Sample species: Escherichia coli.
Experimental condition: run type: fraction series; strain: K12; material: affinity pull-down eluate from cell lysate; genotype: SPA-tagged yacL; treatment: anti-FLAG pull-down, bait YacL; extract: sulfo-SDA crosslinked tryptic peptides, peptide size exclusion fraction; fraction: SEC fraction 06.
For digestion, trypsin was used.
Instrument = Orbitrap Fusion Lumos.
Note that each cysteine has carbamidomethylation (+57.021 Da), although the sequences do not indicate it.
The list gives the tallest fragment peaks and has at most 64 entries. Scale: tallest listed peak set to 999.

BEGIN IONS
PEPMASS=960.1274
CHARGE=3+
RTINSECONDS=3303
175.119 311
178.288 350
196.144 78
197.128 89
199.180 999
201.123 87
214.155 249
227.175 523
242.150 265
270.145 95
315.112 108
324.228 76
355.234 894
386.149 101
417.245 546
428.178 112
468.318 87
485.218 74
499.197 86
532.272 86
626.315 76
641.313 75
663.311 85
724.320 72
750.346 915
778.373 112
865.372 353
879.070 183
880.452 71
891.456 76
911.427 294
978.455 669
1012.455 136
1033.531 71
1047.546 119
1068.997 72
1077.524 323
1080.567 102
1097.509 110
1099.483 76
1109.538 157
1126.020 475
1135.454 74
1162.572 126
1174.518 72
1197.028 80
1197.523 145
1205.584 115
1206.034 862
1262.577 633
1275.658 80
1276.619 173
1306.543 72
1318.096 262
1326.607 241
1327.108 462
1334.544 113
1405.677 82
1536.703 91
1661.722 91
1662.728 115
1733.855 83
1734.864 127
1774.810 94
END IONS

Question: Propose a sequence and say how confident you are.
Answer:
- IIQICGGLSDREMEAQVLDSMDLER, 99%

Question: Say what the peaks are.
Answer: a2 = 199.180, y6 = 750.346, b3 = 355.234, y21++ = 1206.034, y8 = 978.455, y22++ = 1262.577, y3 = 417.245, b2 = 227.175, y20++ = 1126.020, y23++ isotope = 1327.108, y7 = 865.372, y9 = 1077.524, y1 = 175.119, y15++ = 911.427, internal-IQ = 242.150, y23-NH3++ = 1318.096, internal-IQ-CO = 214.155, y23++ = 1326.607, y11 = 1276.619, y21-NH3++ = 1197.523, y17++ = 1012.455, y10 = 1205.584, y19++ = 1097.509, y13 = 1536.703, b4 = 468.318, internal-LS = 201.123, y4 = 532.272, y5 = 663.311, y21-H2O++ = 1197.028, y18++ = 1068.997

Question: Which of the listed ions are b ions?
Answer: b2, b3 and b4.

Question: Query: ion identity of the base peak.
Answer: Peak at m/z 199.180, assigned a2: the first 2 residues (II), charge 1+, minus CO.

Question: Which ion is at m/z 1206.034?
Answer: The peak at m/z 1206.034 is assigned to y21++, which represents the last 21 residues (CGGLSDREMEAQVLDSMDLER), charge 2+.

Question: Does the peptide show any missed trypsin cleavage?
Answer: 1 in total, after R11.